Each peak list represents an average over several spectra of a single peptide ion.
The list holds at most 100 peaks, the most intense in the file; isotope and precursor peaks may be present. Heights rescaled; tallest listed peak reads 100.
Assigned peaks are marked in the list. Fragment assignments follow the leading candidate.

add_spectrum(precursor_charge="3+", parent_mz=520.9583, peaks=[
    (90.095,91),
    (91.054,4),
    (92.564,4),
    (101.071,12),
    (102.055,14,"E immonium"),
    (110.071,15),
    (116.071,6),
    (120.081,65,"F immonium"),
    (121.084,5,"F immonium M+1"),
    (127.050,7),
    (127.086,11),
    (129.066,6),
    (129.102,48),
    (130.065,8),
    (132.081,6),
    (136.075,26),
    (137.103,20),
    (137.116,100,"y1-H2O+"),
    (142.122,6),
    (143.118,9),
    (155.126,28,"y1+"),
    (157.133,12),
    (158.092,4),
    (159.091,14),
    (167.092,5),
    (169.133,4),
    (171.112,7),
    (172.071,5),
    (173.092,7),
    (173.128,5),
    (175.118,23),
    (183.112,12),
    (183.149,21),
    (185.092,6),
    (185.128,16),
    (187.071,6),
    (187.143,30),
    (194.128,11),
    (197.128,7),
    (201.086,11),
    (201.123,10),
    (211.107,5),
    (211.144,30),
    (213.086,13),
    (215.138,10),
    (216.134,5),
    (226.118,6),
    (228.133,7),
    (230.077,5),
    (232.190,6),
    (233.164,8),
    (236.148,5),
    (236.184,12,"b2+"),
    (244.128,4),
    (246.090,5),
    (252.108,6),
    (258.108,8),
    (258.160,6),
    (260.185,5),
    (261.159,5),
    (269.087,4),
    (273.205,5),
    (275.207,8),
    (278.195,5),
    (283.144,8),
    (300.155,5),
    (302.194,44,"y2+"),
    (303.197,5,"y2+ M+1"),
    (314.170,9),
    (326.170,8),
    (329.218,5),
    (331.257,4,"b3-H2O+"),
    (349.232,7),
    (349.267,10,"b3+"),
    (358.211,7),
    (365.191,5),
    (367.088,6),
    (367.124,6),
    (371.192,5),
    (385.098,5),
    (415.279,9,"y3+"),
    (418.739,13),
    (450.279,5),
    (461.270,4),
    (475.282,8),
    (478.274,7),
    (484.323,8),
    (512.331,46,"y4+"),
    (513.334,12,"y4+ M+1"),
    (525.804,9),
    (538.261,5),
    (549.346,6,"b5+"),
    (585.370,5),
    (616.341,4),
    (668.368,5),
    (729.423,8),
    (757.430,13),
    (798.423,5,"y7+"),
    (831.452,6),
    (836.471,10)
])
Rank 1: VK[Label:13C(6)15N(2)]IAEVDGNDPLFK[Label:13C(6)15N(2)]
Match probability: 99%
Mods: a heavy SILAC label on K2 and a heavy SILAC label on K14
Calculated monoisotopic mass: 1559.8530 Da
Source protein: Bifunctional aspartokinase/homoserine dehydrogenase 1 (thrA, P00561)
Position in protein: 757-770

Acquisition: The sample comes from Escherichia coli. Tandem mass spectra were obtained by HCD.